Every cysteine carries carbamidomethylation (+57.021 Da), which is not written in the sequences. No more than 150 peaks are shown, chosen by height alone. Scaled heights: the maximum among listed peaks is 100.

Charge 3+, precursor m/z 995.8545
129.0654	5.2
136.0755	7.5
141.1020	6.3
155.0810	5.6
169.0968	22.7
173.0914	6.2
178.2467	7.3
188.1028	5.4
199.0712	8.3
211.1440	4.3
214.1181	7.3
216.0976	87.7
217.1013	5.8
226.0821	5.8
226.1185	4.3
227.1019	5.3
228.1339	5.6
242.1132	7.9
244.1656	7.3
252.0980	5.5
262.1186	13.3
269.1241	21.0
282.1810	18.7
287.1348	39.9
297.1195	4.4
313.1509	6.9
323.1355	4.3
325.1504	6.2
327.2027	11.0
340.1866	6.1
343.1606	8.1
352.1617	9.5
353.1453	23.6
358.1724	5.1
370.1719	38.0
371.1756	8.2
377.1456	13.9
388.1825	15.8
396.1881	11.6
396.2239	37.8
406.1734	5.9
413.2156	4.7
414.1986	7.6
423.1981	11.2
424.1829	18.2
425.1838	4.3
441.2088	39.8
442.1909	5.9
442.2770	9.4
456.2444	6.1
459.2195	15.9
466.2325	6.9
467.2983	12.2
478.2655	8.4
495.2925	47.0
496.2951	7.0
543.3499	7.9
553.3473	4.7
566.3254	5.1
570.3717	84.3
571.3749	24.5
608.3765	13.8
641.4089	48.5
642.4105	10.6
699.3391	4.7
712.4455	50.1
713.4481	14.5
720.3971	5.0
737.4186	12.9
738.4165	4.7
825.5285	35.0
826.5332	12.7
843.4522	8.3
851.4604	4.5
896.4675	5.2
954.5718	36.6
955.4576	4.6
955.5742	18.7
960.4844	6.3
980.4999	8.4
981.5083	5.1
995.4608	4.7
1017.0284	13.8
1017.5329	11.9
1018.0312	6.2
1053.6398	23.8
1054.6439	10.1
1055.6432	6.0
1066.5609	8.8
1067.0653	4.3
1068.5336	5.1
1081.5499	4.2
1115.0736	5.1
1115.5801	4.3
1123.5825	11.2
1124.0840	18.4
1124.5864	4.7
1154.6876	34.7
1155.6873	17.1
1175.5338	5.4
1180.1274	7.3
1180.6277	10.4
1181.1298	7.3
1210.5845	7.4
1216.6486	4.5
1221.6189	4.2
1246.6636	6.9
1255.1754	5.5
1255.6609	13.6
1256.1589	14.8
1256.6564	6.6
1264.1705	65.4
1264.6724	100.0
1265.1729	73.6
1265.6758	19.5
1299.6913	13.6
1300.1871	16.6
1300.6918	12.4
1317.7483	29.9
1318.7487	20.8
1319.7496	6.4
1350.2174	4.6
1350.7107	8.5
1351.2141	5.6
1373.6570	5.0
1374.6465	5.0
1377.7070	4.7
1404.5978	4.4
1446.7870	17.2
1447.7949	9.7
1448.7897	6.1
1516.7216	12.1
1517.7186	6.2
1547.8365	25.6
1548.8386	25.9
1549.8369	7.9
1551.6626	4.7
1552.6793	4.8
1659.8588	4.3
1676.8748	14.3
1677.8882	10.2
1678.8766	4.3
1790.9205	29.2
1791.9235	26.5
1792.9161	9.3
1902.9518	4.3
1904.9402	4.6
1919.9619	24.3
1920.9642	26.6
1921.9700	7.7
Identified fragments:
ion	m/z
y5	570.3717
y6 +A	641.4089
y7 +A	712.4455
y8 +L	825.5285
y9 +E	954.5718
y10 +V	1053.6398
y11 +T	1154.6876
y12 +Y	1317.7483
y13 +E	1446.7870
y14 +T	1547.8365
y15 +E	1676.8748
y16 +N	1790.9205
y17 +E	1919.9619
y17(2+)	960.4844
y18(2+) +L	1017.0284
y19(2+) +V	1066.5609
y20(2+) +N	1123.5825
y21(2+) +I	1180.1274
y23(2+) +PA	1264.1705
y24(2+) +A	1299.6913
y25(2+) +T	1350.2174
b2 +TN	216.0976
b3 +A	287.1348
b4 +T	388.1825
b5 +A	459.2195
y5-17	553.3473
y15-17	1659.8588
y20-17(2+)	1115.0736
y23-18(2+)	1255.1754
y23-17(2+)	1255.6609
b2-17	199.0712
b3-18	269.1241
b4-18	370.1719
b5-18	441.2088
b5-17	442.1909
a2	188.1028
internal AP-28	141.1020
internal PG	155.0810
internal AP	169.0968
internal AT	173.0914
internal NV	214.1181
internal APG	226.1185
internal IN	228.1339
internal PAI	282.1810
internal INV	327.2027
internal NATA	358.1724
internal PAIN	396.2239
internal NVLE	456.2444
internal PAINV	495.2925
internal PAINVL	608.3765
immonium Y	136.0755
b2 iso1	217.1013
b4-18 iso1	371.1756
internal PAINV iso1	496.2951
y5 iso1	571.3749
y6 iso1	642.4105
y7 iso1	713.4481
y8 iso1	826.5332
y9 iso1	955.5742
y18(2+) iso1	1017.5329
y18(2+) iso2	1018.0312
y10 iso1	1054.6439
y10 iso2	1055.6432
y19(2+) iso1	1067.0653
y20-17(2+) iso1	1115.5801
y20(2+) iso1	1124.0840
y20(2+) iso2	1124.5864
y11 iso1	1155.6873
y21(2+) iso1	1180.6277
y21(2+) iso2	1181.1298
y23-17(2+) iso1	1256.1589
y23-17(2+) iso2	1256.6564
y23(2+) iso1	1264.6724
y23(2+) iso2	1265.1729
y23(2+) iso3	1265.6758
y24(2+) iso1	1300.1871
y24(2+) iso2	1300.6918
y12 iso1	1318.7487
y12 iso2	1319.7496
y25(2+) iso1	1350.7107
y25(2+) iso2	1351.2141
y13 iso1	1447.7949
y13 iso2	1448.7897
y14 iso1	1548.8386
y14 iso2	1549.8369
y15 iso1	1677.8882
y16 iso1	1791.9235
y16 iso2	1792.9161
y17 iso1	1920.9642
y17 iso2	1921.9700
Likeliest peptide: TNATAPAINVLENETEYTVELAAPGLRK - high
PTMs: none | Elemental formula: C130H213N35O45 | Monoisotopic mass: 2984.5455 Da | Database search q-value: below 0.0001 | Precursor neutral mass: 2984.542 Da

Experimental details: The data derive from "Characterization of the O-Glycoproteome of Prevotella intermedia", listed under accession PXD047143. organism=Prevotella intermedia ATCC 25611 = DSM 20706. Experimental condition: strain: ATCC 25611. Proteolysis: trypsin. The instrument was Orbitrap Fusion Lumos.